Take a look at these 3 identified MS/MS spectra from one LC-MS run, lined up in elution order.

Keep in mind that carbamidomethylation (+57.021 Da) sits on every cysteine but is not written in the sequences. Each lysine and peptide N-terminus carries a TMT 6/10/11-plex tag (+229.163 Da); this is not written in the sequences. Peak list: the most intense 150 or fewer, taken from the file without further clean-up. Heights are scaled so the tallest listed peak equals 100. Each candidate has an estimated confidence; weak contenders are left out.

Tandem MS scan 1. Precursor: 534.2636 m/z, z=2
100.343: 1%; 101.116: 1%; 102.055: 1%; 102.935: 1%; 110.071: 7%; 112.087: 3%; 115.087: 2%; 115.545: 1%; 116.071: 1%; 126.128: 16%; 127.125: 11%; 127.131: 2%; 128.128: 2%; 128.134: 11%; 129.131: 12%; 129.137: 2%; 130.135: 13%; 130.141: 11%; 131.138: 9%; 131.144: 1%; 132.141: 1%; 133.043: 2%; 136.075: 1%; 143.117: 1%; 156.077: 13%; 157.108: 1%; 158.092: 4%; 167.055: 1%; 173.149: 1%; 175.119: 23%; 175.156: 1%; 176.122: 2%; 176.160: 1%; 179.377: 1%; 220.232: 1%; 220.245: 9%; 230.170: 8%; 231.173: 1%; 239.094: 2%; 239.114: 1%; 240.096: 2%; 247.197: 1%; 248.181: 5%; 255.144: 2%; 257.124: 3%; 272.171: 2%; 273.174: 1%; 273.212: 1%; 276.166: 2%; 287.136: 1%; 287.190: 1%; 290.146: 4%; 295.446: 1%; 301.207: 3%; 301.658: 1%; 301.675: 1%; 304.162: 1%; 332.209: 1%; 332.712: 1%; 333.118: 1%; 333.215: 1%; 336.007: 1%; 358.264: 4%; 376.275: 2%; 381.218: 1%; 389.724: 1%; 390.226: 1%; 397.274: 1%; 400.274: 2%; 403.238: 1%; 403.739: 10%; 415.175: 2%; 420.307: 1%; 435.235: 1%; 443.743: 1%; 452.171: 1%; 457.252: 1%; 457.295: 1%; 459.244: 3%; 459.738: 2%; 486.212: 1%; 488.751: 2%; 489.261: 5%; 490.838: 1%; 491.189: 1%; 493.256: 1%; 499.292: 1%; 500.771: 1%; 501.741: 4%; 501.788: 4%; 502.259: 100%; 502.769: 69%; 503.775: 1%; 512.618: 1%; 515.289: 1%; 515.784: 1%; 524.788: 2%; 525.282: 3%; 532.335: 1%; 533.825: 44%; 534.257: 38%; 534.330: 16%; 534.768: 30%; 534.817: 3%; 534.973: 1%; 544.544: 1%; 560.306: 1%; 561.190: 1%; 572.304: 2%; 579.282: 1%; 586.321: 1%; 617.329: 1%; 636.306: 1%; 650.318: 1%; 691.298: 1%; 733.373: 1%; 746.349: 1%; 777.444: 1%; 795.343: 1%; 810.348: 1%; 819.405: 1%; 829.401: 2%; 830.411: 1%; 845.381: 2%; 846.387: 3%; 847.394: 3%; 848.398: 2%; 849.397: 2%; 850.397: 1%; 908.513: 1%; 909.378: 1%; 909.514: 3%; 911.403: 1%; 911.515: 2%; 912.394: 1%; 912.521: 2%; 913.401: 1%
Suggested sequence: AVCGM[Oxidation]ER
Probability: 90%
Close rivals: none found
Formula: C39[13C]4H75N12[15N]O14S2
Calculated monoisotopic mass: 1066.5102 Da
Bond coverage: 6 of 6
Fragment assignments: precursor-CH4SO^2+ 502.259, y(1) 175.119, reporter ion 126.128, reporter ion 130.135, reporter ion 129.131, reporter ion 130.141, reporter ion 128.134, reporter ion 127.125, reporter ion 131.138, whole tag 230.170, y(1)-NH3 158.092, Imm-R-NH3 112.087, b(1) 301.207, b(6)-CH4SO 829.401, Imm-C(cam) 133.043, reporter ion 129.137, b(2) 400.274, y(1) M+1 176.122, reporter ion 127.131, reporter ion 128.128, y(1)-H2O 157.108, whole tag M+1 231.173, reporter ion 131.144, b(3) 560.306, b(5)-H2O 746.349, Imm-E 102.055, b(4) 617.329, a(1) 273.212, y(2)-NH3 287.136, b(6)-CH4SO M+1 830.411, y(2) 304.162, y(4)-NH3 491.189, reporter ion M+1 132.141

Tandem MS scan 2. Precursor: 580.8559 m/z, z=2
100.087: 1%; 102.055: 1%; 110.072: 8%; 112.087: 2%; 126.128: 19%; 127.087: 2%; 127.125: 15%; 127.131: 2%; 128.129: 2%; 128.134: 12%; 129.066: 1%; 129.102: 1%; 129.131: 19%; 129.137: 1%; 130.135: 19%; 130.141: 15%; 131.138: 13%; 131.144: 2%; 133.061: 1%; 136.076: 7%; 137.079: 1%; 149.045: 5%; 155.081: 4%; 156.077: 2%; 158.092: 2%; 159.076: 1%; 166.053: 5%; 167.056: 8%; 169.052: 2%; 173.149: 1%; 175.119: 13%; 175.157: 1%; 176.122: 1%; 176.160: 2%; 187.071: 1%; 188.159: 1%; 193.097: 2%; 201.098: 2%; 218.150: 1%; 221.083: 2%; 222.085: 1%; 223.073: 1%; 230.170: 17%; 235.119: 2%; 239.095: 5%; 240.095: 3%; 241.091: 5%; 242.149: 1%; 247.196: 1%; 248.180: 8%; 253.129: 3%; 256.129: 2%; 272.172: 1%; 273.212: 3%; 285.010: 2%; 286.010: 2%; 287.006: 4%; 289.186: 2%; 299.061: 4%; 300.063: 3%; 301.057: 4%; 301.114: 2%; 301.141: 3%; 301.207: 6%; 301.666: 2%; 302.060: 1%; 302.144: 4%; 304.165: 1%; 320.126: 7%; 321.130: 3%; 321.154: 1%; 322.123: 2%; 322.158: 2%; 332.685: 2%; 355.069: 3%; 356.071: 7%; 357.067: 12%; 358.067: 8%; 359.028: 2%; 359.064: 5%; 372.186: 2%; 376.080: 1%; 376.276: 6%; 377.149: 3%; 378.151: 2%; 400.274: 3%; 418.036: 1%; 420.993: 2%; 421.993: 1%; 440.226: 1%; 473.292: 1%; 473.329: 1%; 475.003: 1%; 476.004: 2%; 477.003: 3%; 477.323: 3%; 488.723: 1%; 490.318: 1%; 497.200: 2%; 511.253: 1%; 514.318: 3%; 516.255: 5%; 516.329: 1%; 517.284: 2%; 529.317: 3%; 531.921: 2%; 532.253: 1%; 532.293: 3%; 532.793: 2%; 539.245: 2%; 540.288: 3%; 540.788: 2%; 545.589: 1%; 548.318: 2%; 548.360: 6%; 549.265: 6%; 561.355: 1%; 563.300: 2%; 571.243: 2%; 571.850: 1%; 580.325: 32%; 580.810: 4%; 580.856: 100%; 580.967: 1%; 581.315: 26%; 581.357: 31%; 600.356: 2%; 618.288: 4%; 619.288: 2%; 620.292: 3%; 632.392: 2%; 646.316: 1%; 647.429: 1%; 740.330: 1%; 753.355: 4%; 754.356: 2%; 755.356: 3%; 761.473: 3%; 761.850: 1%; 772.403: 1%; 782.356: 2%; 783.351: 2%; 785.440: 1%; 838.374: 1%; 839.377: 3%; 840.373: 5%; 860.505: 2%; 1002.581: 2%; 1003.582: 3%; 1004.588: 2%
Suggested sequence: AVEAANK
Probability: 90%
Close rivals: none found
Formula: C45[13C]8H91N11[15N]2O15
Calculated monoisotopic mass: 1159.6967 Da
Bond coverage: 6 of 6
Fragment assignments: precursor^2+ 580.856, precursor^2+ M+1 581.357, reporter ion 126.128, reporter ion 129.131, reporter ion 130.135, whole tag 230.170, reporter ion 127.125, reporter ion 130.141, reporter ion 131.138, reporter ion 128.134, b(1) 301.207, y(1) 376.276, a(1) 273.212, b(3) 529.317, b(2) 400.274, y(4) 632.392, reporter ion 127.131, y(6) 860.505, reporter ion 131.144, b(4) 600.356, reporter ion 128.129, precursor-H2O^2+ 571.850, b(6) 785.440, Imm-E 102.055, y(2) 490.318, reporter ion 129.137, y(2)-NH3 473.292, y(3) 561.355

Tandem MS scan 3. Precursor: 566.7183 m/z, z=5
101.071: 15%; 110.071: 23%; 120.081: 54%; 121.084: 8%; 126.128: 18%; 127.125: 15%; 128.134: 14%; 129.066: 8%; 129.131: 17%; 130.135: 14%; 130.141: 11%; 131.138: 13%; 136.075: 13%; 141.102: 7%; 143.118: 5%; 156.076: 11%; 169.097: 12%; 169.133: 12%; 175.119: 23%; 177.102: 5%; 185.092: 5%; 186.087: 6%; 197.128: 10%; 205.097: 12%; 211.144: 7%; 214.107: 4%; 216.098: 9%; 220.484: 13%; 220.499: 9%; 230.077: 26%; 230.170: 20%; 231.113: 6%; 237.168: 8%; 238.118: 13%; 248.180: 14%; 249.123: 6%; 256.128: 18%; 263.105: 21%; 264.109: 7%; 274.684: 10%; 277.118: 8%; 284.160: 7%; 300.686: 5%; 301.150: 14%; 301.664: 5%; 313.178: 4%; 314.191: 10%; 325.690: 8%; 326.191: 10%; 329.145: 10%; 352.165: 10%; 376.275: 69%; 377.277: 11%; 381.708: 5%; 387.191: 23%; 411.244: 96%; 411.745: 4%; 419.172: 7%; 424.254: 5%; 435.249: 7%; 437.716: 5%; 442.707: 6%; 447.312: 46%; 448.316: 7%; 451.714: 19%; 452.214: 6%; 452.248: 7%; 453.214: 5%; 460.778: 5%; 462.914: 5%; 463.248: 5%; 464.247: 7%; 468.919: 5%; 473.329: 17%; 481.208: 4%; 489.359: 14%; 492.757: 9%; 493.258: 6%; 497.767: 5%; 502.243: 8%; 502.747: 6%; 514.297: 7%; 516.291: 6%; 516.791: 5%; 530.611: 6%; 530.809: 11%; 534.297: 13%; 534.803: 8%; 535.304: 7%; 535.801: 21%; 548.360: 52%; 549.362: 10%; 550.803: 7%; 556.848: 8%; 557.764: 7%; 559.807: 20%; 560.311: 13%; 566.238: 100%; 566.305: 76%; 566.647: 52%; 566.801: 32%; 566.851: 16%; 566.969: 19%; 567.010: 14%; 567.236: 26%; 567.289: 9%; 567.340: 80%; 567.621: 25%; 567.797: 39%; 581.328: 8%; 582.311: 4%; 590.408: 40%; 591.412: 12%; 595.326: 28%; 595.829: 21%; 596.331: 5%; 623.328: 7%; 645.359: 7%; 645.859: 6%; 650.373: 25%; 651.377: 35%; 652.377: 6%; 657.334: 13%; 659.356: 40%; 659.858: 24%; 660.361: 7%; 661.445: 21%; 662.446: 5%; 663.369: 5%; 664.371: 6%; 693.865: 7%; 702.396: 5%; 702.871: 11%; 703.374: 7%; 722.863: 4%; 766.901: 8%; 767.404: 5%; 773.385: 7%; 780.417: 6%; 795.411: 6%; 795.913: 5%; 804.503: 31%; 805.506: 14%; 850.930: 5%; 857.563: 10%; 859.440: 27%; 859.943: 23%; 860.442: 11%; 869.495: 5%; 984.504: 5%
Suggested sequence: KEGEESAQSQGQPASPVITAK
Probability: 99%
Close rivals: none found
Formula: C113[13C]12H208N29[15N]3O41
Calculated monoisotopic mass: 2828.5488 Da
Bond coverage: 13 of 20
Species: Oceanidesulfovibrio marinus
Fragment assignments: y(1) 376.275, y(3) 548.360, y(2) 447.312, b(8)^2+ 659.356, b(7)^2+ 595.326, b(12)^2+ 859.440, b(8)^2+ M+1 659.858, b(12)^2+ M+1 859.943, b(7)^2+ M+1 595.829, y(4) 661.445, b(6)^2+ 559.807, whole tag 230.170, reporter ion 126.128, int PAS 256.128, reporter ion 129.131, reporter ion 127.125, Imm-Q 101.071, reporter ion 128.134, reporter ion 130.135, int PAS-H2O 238.118, reporter ion 131.138, b(6)^2+ M+1 560.311, b(12)^2+ M+2 860.442, b(9)^2+ 702.871, y(1) M+1 377.277, reporter ion 130.141, y(3) M+1 549.362, y(3)^2+ 274.684, y(6) 857.563, y(9)^2+ 556.848, b(10)^2+ 766.901, int SPV 284.160, b(9)-H2O^2+ 693.865, b(6)-H2O^2+ 550.803, y(2) M+1 448.316, b(9)^2+ M+1 703.374, int PASPV 452.248, b(8)^2+ M+2 660.361, b(11)^2+ 795.411, b(5)^2+ 516.291, b(11)^2+ M+1 795.913, b(12)-NH3^2+ 850.930, y(4) M+1 662.446, b(5)^2+ M+1 516.791, b(10)^2+ M+1 767.404, b(7)^2+ M+2 596.331

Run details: Sample source (organism): Oceanidesulfovibrio marinus. The sample: run type: fraction series; strain: CS1; material: cells. Protein cleavage by trypsin. Instrument: Q Exactive Plus, HCD.